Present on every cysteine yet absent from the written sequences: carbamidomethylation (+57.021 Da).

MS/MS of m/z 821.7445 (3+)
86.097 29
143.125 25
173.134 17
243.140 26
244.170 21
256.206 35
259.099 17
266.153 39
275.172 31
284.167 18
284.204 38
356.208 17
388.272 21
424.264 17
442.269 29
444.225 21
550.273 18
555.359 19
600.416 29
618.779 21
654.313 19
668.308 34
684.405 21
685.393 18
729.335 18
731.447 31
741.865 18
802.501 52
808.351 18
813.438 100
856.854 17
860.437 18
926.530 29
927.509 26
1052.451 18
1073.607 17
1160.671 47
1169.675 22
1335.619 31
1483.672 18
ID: EELLNEFSEGFELLEELPTPK
Est. probability: 90%
Precursor mass error: +0.5 ppm
Cleavages seen: 7 of 20
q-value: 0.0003
Source protein: EEF1A lysine methyltransferase 2 (EEF1AKMT2, Q5JPI9)
Taxon: Homo sapiens
Precursor neutral mass: 2462.212 Da
Fragment matches: 244.17 [y2 +PK] | 442.27 [y4 +PT] | 555.36 [y5 +L] | 684.41 [y6 +E] | 813.44 [y7 +E] | 926.53 [y8 +L] | 259.10 [b2 +EE] | 424.26 [y4-H2O] | 86.10 [Imm-L/I]

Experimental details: The sample originates from Homo sapiens. Sample conditions: material: induced pluripotent stem cells; strain: 32R1-P32. The digesting enzyme was trypsin. Instrument used: TripleTOF 5600.